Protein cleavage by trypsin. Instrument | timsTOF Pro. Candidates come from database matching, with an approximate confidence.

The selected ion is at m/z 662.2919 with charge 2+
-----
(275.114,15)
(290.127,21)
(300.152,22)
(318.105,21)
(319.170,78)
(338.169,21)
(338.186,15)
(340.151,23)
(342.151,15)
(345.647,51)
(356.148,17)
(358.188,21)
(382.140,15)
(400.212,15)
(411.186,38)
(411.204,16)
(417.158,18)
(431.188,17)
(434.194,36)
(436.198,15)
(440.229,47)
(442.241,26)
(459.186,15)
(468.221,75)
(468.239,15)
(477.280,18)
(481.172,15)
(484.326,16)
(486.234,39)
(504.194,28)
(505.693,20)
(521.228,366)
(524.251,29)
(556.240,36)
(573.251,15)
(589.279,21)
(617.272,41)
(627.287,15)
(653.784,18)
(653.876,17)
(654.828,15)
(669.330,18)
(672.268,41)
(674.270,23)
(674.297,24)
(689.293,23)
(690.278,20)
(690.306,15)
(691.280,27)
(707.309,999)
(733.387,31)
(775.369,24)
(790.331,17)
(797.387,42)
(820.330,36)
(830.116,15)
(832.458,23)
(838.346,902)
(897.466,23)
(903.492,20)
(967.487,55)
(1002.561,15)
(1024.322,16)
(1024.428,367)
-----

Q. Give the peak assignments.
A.
300.15 → b3
319.17 → y3
345.65 → y6-NH3++
434.19 → y4
468.22 → b4-H2O
486.23 → b4
504.19 → y5-NH3
521.23 → y5
589.28 → a5
617.27 → b5
653.78 → p-NH3++
689.29 → y6-H2O
690.28 → y6-NH3
707.31 → y6
820.33 → y7-H2O
838.35 → y7
1024.43 → y8

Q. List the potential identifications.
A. EGLWMWSDGSR [0.99]